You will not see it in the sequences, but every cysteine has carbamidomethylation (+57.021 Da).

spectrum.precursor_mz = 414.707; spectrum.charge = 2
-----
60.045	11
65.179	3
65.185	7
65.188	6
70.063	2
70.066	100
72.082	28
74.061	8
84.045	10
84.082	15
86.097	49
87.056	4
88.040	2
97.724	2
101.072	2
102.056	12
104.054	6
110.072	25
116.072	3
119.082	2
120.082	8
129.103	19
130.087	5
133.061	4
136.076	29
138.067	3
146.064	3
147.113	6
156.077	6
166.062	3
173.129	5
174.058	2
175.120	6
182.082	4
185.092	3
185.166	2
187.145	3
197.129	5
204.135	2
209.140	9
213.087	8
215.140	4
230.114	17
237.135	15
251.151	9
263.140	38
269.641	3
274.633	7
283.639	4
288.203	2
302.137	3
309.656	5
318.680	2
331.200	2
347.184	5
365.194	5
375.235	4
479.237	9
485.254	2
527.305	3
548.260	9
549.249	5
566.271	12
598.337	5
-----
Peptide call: HVQNSPF (75%)
Annotated peaks: 70.07 is imm P | 263.14 is y2+ | 72.08 is imm V | 110.07 is imm H | 237.14 is b2+ | 566.27 is b5+ | 60.05 is imm S | 84.05 is imm Q-NH3 | 479.24 is b4+ | 548.26 is b5-H2O+ | 209.14 is a2+ | 120.08 is imm F | 274.63 is b5-H2O++ | 347.18 is b3-H2O+ | 365.19 is b3+ | 283.64 is b5++ | 87.06 is imm N | 185.09 is int(SP) | 101.07 is imm Q

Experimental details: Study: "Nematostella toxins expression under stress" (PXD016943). Biological source: Nematostella vectensis. Sample details: material: whole polyps (3 females pooled); strain: North Carolina population; treatment: control (20 °C, normal conditions). The digestion used trypsin. Note that the data were acquired on Q Exactive with HCD fragmentation.